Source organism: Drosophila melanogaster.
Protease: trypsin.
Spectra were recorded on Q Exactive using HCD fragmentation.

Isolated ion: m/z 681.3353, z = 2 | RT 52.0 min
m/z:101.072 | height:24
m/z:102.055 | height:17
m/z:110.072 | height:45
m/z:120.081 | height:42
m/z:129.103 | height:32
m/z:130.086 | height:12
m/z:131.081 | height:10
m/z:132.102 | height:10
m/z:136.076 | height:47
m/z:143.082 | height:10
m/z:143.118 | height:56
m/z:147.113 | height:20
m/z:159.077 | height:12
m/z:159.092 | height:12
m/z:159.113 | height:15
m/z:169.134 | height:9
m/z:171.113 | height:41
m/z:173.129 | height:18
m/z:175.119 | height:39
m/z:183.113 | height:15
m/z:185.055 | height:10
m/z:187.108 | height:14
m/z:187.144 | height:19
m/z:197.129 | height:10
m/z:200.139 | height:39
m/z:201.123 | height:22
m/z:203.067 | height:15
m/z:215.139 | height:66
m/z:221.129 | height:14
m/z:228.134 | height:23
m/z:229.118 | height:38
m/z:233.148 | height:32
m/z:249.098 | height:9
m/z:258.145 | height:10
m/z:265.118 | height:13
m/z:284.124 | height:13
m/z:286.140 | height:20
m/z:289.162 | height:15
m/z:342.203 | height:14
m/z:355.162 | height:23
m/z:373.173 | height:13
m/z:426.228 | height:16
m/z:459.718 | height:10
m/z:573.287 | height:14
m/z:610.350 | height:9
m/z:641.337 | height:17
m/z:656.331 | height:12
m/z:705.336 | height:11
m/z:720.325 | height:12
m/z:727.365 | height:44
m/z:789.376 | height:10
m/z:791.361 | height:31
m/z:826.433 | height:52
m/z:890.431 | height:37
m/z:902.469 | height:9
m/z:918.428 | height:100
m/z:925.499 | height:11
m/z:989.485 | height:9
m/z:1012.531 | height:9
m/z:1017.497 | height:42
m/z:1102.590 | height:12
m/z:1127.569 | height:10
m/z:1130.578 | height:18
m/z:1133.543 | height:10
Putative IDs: {"GLDSVVAM[+15.9949]FHNR": "99%"}
Chemical formula: C58H92N18O18S; Error: +0.2 ppm; Intensity explained: 38%; Bond coverage: 9 of 11; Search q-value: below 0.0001; Protein: Double parked, isoform A (dup, Q7JVY2); Location: 331-342; Precursor neutral mass: 1360.656 Da; Residues whose order the peaks leave open: G1-L2, F9-H10
Peaks accounted for: y1+ at 175.119 | y2+ at 289.162 | y4+ at 573.287 | y5+ at 720.325 | y6+ at 791.361 | y7+ at 890.431 | b2+ at 171.113 | b3+ at 286.140 | b4+ at 373.173 | b8+ at 789.376 | y5-CH4SO+ at 656.331 | y6-CH4SO+ at 727.365 | y7-CH4SO+ at 826.433 | y8-CH4SO+ at 925.499 | y9-CH4SO+ at 1012.531 | b4-H2O+ at 355.162 | a2+ at 143.118 | a3+ at 258.145 | Imm-H at 110.072 | Imm-F at 120.081